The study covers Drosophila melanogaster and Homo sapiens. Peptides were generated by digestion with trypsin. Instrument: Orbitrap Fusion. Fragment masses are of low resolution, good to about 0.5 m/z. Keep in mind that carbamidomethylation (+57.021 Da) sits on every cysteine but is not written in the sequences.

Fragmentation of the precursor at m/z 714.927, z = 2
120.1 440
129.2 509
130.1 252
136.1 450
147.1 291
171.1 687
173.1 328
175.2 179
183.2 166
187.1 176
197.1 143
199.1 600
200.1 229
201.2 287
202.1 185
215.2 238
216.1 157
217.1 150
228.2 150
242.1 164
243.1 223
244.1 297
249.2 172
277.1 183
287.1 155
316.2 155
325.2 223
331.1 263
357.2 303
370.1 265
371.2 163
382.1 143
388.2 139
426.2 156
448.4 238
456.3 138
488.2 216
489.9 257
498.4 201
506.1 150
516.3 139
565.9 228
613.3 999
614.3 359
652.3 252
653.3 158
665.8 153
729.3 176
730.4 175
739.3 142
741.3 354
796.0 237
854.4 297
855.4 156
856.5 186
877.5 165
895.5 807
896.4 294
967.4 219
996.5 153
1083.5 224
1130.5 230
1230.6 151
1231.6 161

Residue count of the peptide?
It contains 13 residues.

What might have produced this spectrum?
1. VVFSTPVQTLPIK (99%)

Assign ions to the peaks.
Imm-F = 120.1; y1-H2O = 129.2; y1 = 147.1; a2 = 171.1; b2 = 199.1; y2-H2O = 242.1; y2-NH3 = 243.1; y3 = 357.2; y8 2+ = 448.4; a5 = 506.1; b5-H2O = 516.3; b6-H2O = 613.3; b6-H2O 13C = 614.3; y8-H2O = 877.5; y8 = 895.5; y8 13C = 896.4; y9 = 996.5; y10 = 1083.5; y11 = 1230.6